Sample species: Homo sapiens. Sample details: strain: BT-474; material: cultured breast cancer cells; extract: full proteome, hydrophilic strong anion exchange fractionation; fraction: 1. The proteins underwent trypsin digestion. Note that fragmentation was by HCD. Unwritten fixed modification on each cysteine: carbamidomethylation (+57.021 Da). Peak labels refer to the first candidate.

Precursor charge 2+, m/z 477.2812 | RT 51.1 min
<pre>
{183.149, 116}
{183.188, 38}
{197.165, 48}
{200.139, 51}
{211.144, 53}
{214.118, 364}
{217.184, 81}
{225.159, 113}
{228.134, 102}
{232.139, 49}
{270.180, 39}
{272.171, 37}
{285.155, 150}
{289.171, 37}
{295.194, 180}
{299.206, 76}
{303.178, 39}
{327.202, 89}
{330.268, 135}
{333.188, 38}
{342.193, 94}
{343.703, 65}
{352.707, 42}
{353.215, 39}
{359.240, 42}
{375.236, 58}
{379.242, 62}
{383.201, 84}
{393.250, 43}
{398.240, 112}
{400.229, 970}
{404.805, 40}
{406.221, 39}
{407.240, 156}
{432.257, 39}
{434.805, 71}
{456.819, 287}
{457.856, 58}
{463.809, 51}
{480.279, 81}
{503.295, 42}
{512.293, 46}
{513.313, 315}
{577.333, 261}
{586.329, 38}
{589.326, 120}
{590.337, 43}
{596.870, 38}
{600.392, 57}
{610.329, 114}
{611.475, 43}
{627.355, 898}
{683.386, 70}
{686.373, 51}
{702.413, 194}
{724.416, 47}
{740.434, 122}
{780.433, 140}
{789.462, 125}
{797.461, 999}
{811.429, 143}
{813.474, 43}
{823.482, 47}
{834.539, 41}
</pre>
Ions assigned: y2 (232.139), y3 (303.178), y4 (400.229), y5 (513.313), y6 (627.355), y7 (740.434), y8 (797.461), b2 (214.118), b3 (327.202), y4-NH3 (383.201), y6-NH3 (610.329), y8-NH3 (780.433), a3 (299.206), LP-CO internal (183.149), LN-CO internal (200.139), LP internal (211.144), LN internal (228.134), GLN internal (285.155), GLNL internal (398.240)
Leading candidate: (carb)-IGLNLPAGR - 85% / (carb)-LGLNLPAGR - 10%
PTMs: carbamylation on the N-terminus
Molecular formula: C41H72N14O12
Calculated monoisotopic mass: 952.5454 Da
Error: +2.5 ppm
Bond coverage: 7 of 8
Order not shown by the fragments: G8-R9